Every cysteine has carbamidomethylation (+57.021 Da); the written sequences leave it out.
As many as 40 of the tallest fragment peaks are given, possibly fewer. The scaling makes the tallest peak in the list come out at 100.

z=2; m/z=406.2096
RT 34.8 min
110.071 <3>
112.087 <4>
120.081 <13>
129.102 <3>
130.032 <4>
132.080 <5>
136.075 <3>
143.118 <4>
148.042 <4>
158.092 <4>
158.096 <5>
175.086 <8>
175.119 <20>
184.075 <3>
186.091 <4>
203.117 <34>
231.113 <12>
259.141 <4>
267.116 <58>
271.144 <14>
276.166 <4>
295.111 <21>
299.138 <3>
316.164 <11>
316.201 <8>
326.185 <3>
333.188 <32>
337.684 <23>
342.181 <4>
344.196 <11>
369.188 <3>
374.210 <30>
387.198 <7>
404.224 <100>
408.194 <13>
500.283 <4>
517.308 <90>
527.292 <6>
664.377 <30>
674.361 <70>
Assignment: M(+15.99)FLAGTR
Reliability: near certain
Modified residues: oxidation on M1; Matched intensity: 69%; Backbone bonds with an ion: 6 of 6; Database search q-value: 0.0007; Neutral mass: 810.405 Da
Peak annotations: 404.224 = y4, 517.308 = y5, 267.116 = a2, 333.188 = y3, 374.210 = precursor-CH4SO++, 664.377 = y6, 295.111 = b2, 175.119 = y1, 120.081 = immonium F, 408.194 = b3, 231.113 = b2-CH4SO, 316.164 = y3-NH3, 344.196 = b3-CH4SO, 387.198 = y4-NH3, 259.141 = y2-NH3, 112.087 = immonium R-NH3, 158.092 = y1-NH3, 276.166 = y2, 500.283 = y5-NH3

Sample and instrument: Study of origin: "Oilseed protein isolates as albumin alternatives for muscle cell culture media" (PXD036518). Sample conditions: organism: Brassica napus; material: rapeseed protein isolate; extract: alkaline extraction, acid precipitation, soluble at pH 7.2, ultrafiltration 3 kDa. enzyme=trypsin. Fragmentation by HCD; spectra measured on Orbitrap Exploris 480.